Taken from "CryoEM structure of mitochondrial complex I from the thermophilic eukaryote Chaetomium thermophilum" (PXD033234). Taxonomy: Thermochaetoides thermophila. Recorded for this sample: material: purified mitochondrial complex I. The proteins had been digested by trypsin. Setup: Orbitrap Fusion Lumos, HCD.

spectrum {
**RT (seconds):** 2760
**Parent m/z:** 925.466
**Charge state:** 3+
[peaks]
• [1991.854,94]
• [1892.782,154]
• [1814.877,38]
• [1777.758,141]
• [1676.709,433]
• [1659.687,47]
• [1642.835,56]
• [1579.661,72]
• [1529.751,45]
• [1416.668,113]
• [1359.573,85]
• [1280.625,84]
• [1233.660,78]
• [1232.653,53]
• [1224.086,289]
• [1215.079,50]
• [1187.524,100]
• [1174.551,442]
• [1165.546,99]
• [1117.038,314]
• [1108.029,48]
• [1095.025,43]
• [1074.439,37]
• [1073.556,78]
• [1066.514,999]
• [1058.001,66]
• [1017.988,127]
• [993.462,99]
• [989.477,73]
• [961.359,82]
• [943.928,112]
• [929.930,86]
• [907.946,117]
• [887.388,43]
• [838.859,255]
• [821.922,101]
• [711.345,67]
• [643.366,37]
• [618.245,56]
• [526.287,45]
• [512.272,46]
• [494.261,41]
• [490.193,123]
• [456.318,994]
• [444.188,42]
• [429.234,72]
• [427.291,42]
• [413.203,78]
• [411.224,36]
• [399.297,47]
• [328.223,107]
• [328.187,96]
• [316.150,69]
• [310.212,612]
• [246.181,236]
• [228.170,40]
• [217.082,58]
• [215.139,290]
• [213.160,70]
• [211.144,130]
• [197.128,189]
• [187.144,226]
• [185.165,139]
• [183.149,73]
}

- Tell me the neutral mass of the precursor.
  Evaluating 3 × (m/z − 1.00728) gives 2773.376 Da.

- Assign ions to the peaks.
  246.181: y2; 456.318: y4; 1073.556: y8; 1416.668: y11; 1529.751: y12; 1642.835: y13; 821.922: y13^2; 1814.877: y15; 907.946: y15^2; 989.477: y16^2; 1017.988: y17^2; 1066.514: y18^2; 1117.038: y19^2; 1174.551: y20^2; 1224.086: y21^2; 1280.625: y22^2; 215.139: b2; 328.223: b3; 427.291: b4; 643.366: b6; 228.170: y2-H2O; 1058.001: y18-NH3^2; 1108.029: y19-H2O^2; 1165.546: y20-H2O^2; 1215.079: y21-H2O^2; 197.128: b2-H2O; 310.212: b3-H2O; 187.144: a2; 399.297: a4; 183.149: PI-CO internal; 185.165: IV-CO internal; 211.144: PI internal; 213.160: IV internal; 217.082: DT internal; 316.150: VDT internal; 328.187: IVD internal; 413.203: VDTP internal; 429.234: TIVD internal; 490.193: PGYGD internal; 618.245: DRC[+57.0215]W internal

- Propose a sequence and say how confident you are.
  LTIVDTPGYGDLINNDRC[+57.0215]WDPIVK
Confidence: 0.99
Alternatives: none found

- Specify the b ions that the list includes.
  b2, b3, b4 and b6.